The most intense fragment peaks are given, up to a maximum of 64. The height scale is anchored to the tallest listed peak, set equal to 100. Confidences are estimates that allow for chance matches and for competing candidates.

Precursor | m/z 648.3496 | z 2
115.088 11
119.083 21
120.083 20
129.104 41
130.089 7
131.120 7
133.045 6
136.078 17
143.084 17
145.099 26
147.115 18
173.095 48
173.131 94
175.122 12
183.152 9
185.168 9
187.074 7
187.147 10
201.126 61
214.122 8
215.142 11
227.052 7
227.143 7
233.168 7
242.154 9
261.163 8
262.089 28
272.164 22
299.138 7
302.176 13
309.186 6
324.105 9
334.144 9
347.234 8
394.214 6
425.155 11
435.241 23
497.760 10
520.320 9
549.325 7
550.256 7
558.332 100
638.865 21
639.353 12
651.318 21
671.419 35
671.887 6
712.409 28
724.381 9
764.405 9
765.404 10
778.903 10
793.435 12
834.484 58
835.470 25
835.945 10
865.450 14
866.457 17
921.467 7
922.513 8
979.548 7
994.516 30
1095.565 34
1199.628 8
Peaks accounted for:
- 147.115: y1 +K
- 347.234: y3 +SI
- 558.332: y5 +PN
- 671.419: y6 +L
- 834.484: y7 +Y
- 994.516: y8 +C(+57.02)
- 497.760: y8^2+
- 1095.565: y9 +T
- 201.126: b2 +SL
- 302.176: b3 +T
- 129.104: y1-H2O
- 130.089: y1-NH3
- 173.131: a2
- 187.147: LT-CO internal
- 215.142: LT internal
- 262.089: TC(+57.02) internal
- 299.138: PNS internal
- 324.105: C(+57.02)Y internal
- 425.155: TC(+57.02)Y internal
- 133.045: immonium C(cam)
- 136.078: immonium Y
Sequences that fit:
1. SLTC(+57.02)YLPNSIK	0.99
Formula: C57H94N14O18S | Monoisotopic mass: 1294.6591 Da | Precursor error: +19.7 ppm | Share of listed intensity explained: 52% | Measured neutral mass: 1294.685 Da | Residues whose order the peaks leave open: S1-L2, P7-N8, S9-I10
Probable co-eluting peptide: TAVLGGDKGYITITDYPR, 3+, precursor 647.35. Ions: b2 173.095, y1 175.122, b3 272.164, y3 435.241, y5 651.318, y6 764.405, y7 865.450

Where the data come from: Recorded for this sample: material: bacterial cells; medium: meat simulation medium; time: exponential growth phase. Enzyme used for proteolysis: trypsin. Which instrument and fragmentation? Q Exactive HF-X and HCD.